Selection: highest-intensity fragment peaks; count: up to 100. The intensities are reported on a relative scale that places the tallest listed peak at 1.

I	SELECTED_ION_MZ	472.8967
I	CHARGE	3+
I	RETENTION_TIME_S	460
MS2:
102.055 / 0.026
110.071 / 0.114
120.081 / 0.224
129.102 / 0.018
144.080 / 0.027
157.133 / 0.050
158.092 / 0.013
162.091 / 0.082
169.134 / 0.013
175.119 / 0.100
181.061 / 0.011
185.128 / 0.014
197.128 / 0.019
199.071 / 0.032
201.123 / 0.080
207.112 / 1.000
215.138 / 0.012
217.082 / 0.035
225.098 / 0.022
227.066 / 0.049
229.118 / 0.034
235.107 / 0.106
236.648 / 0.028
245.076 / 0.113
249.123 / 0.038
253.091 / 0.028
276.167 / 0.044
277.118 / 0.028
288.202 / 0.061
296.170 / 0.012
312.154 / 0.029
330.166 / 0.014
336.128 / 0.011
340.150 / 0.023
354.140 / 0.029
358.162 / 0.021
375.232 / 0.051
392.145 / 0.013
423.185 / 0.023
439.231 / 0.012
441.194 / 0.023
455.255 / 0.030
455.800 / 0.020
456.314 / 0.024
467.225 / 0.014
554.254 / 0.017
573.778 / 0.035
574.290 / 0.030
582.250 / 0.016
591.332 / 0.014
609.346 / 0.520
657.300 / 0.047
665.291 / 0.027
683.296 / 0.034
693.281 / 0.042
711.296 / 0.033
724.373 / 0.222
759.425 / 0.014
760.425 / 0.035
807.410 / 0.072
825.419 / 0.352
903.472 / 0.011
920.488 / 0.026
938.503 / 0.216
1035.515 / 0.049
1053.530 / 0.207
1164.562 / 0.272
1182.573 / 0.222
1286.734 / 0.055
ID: SFEDLTDHPVTR (99%)
PTMs: none
Theoretical neutral mass: 1415.6681 Da
Error: +0.1 ppm
Explained intensity: 85%
Order not fixed by the main ion series: S1-F2
Fragment assignments: 175.119 -> y1 | 276.167 -> y2 | 375.232 -> y3 | 236.648 -> y4^2+ | 609.346 -> y5 | 724.373 -> y6 | 825.419 -> y7 | 938.503 -> y8 | 1053.530 -> y9 | 1182.573 -> y10 | 235.107 -> b2 | 158.092 -> y1-NH3 | 591.332 -> y5-H2O | 296.170 -> y5-H2O^2+ | 807.410 -> y7-H2O | 920.488 -> y8-H2O | 1035.515 -> y9-H2O | 1164.562 -> y10-H2O | 207.112 -> a2 | 467.225 -> precursor-NH3^3+ | 169.134 -> internal PV-CO | 197.128 -> internal PV | 199.071 -> internal TD-H2O | 201.123 -> internal VT | 215.138 -> internal LT | 217.082 -> internal TD | 225.098 -> internal DH-CO | 227.066 -> internal ED-H2O | 229.118 -> internal DL | 245.076 -> internal ED | 249.123 -> internal FE-CO | 253.091 -> internal DH | 277.118 -> internal FE | 312.154 -> internal DLT-H2O | 330.166 -> internal DLT | 336.128 -> internal TDH-H2O | 340.150 -> internal EDL-H2O | 354.140 -> internal TDH | 358.162 -> internal EDL | 392.145 -> internal FED | 102.055 -> imm(E) | 110.071 -> imm(H) | 120.081 -> imm(F)

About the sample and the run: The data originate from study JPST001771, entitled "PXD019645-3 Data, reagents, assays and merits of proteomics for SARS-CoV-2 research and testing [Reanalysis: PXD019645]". The study provides deep proteomes of cell line models used in SARS-CoV-2 research (Calu-3, Caco-2, ACE2-transfected A549, Vero E6) and follows proteome changes upon SARS-CoV-2 infection of Vero E6 cells. It also builds spectral libraries for DIA and PRM assays of viral proteins. Sample conditions: material: cells. The peptides come from proteins digested with trypsin. Acquisition was done on Orbitrap Fusion Lumos.